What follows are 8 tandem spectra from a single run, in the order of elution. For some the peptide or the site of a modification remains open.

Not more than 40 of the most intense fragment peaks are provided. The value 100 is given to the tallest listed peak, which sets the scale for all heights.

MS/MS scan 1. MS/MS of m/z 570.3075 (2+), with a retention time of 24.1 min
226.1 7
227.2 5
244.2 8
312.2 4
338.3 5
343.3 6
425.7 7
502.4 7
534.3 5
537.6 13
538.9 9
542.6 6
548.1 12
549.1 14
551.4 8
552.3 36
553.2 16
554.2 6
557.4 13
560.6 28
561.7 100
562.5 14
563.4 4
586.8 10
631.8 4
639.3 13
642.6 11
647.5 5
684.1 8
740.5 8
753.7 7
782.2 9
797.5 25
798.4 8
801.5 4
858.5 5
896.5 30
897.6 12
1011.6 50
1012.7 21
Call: KN(deam)VGTSYTLR
Probability: 0.99
Fragment annotation: 552.3: y4 | 639.3: y5 | 740.5: y6 | 797.5: y7 | 896.5: y8 | 1011.6: y9 | 244.2: b2 | 343.3: b3 | 534.3: y4-H2O | 226.1: b2-H2O | 561.7: parent-H2O 2+ | 553.2: y4 iso1 | 798.4: y7 iso1 | 897.6: y8 iso1 | 1012.7: y9 iso1

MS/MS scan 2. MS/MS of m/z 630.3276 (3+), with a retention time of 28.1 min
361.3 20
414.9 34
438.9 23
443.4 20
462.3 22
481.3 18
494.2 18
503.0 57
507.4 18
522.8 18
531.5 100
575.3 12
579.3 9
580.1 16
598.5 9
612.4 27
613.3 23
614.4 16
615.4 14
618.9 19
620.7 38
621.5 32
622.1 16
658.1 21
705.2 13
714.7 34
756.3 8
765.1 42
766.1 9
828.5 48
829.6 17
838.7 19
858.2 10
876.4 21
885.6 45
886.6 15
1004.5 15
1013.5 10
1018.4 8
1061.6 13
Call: RGPP(ox)GPP(ox)GQQGPVGLTGER
Probability: 0.65
Fragment annotation: 361.3: y3 | 462.3: y4 | 575.3: y5 | 828.5: y8 | 414.9: y8 2+ | 885.6: y9 | 443.4: y9 2+ | 1013.5: y10 | 507.4: y10 2+ | 705.2: y14 2+ | 838.7: y17 2+ | 481.3: b5 | 876.4: b9 | 438.9: b9 2+ | 1004.5: b10 | 503.0: b10 2+ | 1061.6: b11 | 531.5: b11 2+ | 580.1: b12 2+ | 658.1: b14 2+ | 714.7: b15 2+ | 765.1: b16 2+ | 858.2: b18 2+ or y18-H2O 2+ | 829.6: y8 iso1 | 886.6: y9 iso1

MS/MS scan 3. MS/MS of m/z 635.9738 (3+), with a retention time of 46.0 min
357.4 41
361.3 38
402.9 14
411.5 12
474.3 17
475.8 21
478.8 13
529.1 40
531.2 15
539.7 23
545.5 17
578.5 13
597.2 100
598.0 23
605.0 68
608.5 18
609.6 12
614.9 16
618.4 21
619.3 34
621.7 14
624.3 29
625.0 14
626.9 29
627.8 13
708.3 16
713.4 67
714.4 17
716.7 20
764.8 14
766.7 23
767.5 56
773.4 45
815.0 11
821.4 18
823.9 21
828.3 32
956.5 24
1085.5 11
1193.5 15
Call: NHN(deam)GIGNIEQDPAALGER
Probability: 0.65
Other contenders: NHNGIGN(deam)IEQDPAALGER 0.10; N(deam)HNGIGNIEQDPAALGER 0.10
Too few site-determining ions to place the modification firmly.
Fragment annotation, assuming the first: 361.3: y3 | 474.3: y4 | 545.5: y5 | 713.4: y7 | 357.4: y7 2+ | 956.5: y9 | 478.8: y9 2+ | 1085.5: y10 | 821.4: b8 | 411.5: b8 2+ | 475.8: b9 2+ | 539.7: b10 2+ | 1193.5: b11 | 597.2: b11 2+ | 716.7: b14 2+ | 773.4: b15 2+ | 828.3: y8 or y16 2+ | 714.4: y7 iso1

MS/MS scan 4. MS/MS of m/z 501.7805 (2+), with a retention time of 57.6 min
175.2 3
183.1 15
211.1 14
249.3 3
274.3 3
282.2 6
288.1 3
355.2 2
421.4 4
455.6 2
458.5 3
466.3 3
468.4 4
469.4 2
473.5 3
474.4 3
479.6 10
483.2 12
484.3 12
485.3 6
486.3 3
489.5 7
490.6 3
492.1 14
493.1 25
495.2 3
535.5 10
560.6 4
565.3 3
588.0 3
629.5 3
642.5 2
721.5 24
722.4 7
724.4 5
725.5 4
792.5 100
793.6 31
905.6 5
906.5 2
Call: PIAWNFVR
Probability: 0.99
Fragment annotation: 175.2: y1 | 274.3: y2 | 421.4: y3 | 535.5: y4 | 721.5: y5 | 792.5: y6 | 905.6: y7 | 211.1: b2 | 282.2: b3 | 468.4: b4 | 565.3: b5-NH3 | 183.1: a2 | 493.1: parent-H2O 2+ | 722.4: y5 iso1 | 793.6: y6 iso1 | 906.5: y7 iso1

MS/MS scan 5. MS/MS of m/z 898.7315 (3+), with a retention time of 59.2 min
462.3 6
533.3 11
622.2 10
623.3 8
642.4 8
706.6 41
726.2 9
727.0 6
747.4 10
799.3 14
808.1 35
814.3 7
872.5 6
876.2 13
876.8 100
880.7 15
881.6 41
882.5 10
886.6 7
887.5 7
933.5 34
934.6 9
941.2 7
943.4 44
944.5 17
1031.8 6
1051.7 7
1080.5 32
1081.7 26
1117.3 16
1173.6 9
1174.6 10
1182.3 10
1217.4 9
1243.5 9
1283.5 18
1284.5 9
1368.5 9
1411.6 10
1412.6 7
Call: NHN(deam)GINYEPQDPAYFGEDVAEASR
Probability: 0.70
Other contenders: NHNGIN(deam)YEPQDPAYFGEDVAEASR 0.15; N(deam)HNGINYEPQDPAYFGEDVAEASR 0.10
Too few site-determining ions to place the modification firmly.
Fragment annotation, assuming the first: 462.3: y4 | 533.3: y5 | 747.4: y7 | 933.5: y9 | 1080.5: y10 | 1243.5: y11 | 1411.6: y13 | 706.6: y13 2+ | 876.8: y16 2+ | 941.2: y17 2+ | 814.3: b7 | 943.4: b8 | 1283.5: b11 | 642.4: b11 2+ | 726.2: b13 2+ | 808.1: b14 2+ | 881.6: b15 2+ | 1031.8: b18 2+ | 1117.3: b20 2+ | 1217.4: b22 2+ | 872.5: b15-H2O 2+ | 799.3: b14-NH3 2+ or b14-H2O 2+ | 934.6: y9 iso1 | 944.5: b8 iso1 | 1284.5: b11 iso1 | 1412.6: y13 iso1

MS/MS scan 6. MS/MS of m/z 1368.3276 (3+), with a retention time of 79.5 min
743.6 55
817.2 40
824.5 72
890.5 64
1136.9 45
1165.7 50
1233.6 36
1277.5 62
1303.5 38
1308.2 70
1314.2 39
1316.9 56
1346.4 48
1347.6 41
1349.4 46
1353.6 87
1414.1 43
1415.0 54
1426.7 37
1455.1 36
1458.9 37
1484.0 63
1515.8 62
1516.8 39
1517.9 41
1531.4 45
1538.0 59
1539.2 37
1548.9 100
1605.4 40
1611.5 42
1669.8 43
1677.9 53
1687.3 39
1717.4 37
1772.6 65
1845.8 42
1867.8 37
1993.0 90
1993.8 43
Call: unassigned

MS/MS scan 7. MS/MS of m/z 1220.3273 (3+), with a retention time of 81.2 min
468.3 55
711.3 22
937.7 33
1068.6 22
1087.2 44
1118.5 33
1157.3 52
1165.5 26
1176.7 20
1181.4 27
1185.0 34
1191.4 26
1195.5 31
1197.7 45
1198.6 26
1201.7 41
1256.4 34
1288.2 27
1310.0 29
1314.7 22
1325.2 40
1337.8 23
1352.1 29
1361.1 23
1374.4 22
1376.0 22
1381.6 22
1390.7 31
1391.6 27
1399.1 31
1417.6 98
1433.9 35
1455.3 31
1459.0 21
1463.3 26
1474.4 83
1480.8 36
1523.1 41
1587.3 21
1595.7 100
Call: NPSDLTALNDVLQVVDNTLNVLADSVLLDQPPVR as its M+1 isotope
Probability: 0.60
Fragment annotation: 468.3: y4 | 711.3: y6 | 937.7: y8 | 1381.6: b13 | 1118.5: b21 2+ | 1361.1: b26 2+ | 1417.6: b27 2+ | 1474.4: b28 2+ | 1595.7: b30 2+ | 1201.7: b23-H2O 2+ | 1523.1: b29-H2O 2+ | 1480.8: b14 or y27 2+

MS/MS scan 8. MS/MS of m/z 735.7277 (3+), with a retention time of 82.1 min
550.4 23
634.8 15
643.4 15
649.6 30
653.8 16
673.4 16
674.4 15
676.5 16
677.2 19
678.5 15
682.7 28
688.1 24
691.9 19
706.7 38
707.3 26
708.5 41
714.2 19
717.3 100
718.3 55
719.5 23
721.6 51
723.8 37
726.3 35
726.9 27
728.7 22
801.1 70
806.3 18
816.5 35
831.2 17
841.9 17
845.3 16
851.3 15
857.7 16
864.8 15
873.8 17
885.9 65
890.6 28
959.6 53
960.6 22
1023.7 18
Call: ASQFGIILDDISLTHLTFGR as its M+1 isotope
Probability: 0.75
Other contenders: ASQ(deam)FGIILDDISLTHLTFGR 0.05
Deamidation and a 13C precursor both add about 1 Da.
Fragment annotation, assuming the first: 688.1: y12 2+ | 801.1: y14 2+ | 857.7: y15 2+ | 885.9: y16 2+ | 959.6: y17 2+ | 1023.7: y18 2+ | 717.3: b7 | 806.3: b15 2+ | 718.3: b7 iso1

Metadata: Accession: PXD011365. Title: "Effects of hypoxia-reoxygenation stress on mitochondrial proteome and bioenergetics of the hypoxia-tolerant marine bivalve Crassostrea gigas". organism=Magallana gigas. Experimental condition: material: gill mitochondria. Digestion: trypsin. Note that fragmentation was by CID. Fragment masses are of low resolution, good to about 0.5 m/z.